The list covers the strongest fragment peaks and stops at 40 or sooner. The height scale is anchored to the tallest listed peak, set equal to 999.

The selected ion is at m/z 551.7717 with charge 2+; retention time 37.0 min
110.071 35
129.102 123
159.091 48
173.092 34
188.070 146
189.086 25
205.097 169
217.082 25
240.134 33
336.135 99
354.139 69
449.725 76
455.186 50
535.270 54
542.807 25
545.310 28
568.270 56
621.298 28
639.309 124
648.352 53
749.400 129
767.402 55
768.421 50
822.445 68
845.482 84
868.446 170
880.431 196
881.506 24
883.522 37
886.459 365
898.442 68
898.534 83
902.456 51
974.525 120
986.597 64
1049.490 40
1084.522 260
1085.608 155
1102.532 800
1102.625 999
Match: SEHTLAKMW (prob. 0.99)
Modified residues: none | Monoisotopic mass: 1101.5277 Da | Error: +1.0 ppm | Bonds covered: 7 of 8 | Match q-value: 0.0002 | Protein match: DDB1- and CUL4-associated factor 1 (DCAF1, Q9Y4B6) | Measured neutral mass: 1101.529 Da | Stretches of unproven order: S1-E2
Ion assignments:
110.071 35 imm. H
129.102 123 ?
159.091 48 imm. W
173.092 34 ?
188.070 146 ?
189.086 25 a2
205.097 169 y1
217.082 25 b2
240.134 33 ?
336.135 99 y2
354.139 69 b3
449.725 76 b8²⁺
455.186 50 b4
535.270 54 y4
542.807 25 ?
545.310 28 ?
568.270 56 b5
621.298 28 b6-H2O
639.309 124 b6
648.352 53 y5
749.400 129 y6
767.402 55 b7
768.421 50 ?
822.445 68 ?
845.482 84 ?
868.446 170 y7-H2O
880.431 196 b8-H2O
881.506 24 ?
883.522 37 ?
886.459 365 y7
898.442 68 b8
898.534 83 ?
902.456 51 ?
974.525 120 ?
986.597 64 ?
1049.490 40 ?
1084.522 260 ?
1085.608 155 ?
1102.532 800 precursor
1102.625 999 ?

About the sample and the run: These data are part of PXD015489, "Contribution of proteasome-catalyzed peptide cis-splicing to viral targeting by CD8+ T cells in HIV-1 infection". Material from Homo sapiens was analysed. Experimental condition: strain: C8166; material: T cell line cells; treatment: HIV-1 IIIB infection; extract: HLA class I-bound peptides (W6/32 immunoprecipitation). Protease: none. The mass spectrometer used for acquisition was Orbitrap Fusion Lumos.